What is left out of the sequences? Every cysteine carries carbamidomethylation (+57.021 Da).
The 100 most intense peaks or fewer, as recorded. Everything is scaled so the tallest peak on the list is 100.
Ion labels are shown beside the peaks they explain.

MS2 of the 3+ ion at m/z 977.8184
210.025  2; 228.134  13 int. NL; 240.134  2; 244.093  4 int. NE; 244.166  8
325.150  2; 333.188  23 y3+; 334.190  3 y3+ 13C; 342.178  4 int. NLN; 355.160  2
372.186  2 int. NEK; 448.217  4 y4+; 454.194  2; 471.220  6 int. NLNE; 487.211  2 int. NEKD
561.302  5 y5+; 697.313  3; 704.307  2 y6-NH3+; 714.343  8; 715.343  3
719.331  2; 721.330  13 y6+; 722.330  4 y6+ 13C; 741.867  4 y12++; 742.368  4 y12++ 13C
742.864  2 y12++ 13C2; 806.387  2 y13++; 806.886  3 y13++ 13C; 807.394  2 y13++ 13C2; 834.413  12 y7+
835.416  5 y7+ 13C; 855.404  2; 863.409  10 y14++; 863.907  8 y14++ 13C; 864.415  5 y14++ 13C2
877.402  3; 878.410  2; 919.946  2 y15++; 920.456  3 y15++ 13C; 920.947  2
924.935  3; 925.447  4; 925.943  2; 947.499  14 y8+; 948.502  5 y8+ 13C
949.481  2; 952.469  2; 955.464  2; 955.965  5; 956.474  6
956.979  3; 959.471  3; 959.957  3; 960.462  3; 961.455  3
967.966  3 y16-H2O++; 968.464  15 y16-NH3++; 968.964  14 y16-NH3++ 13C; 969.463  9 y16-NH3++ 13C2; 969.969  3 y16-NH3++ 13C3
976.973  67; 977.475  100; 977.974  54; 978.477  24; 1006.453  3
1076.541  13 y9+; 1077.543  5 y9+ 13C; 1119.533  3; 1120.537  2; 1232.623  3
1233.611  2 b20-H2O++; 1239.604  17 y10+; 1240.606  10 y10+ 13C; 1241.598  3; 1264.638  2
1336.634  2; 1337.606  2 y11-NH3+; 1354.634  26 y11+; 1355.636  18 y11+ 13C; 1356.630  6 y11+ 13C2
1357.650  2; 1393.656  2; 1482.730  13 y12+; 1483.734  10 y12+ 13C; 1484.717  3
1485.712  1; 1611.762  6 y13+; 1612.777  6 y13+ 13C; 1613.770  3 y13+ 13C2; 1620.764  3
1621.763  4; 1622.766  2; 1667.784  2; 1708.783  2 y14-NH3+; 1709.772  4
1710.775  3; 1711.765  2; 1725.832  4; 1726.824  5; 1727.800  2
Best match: [Acetyl]-KNPDPWAKNLNEKDYELLCLDGTR, 0.99
Mods: acetylation on the N-terminus; Share of listed intensity explained: 48%; Bonds covered: 13 of 23; Source protein: Serotransferrin (TF, P02787); Position in protein: 564-587; Observed mass: 2930.433 Da

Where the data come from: Sample source (organism): Homo sapiens. Conditions of this sample: material: lung tissue; clinical group: adjacent non-malignant lung tissue; method: nanoLC-MS/MS, Q Exactive Plus, data-dependent, label-free. Fragmentation: HCD.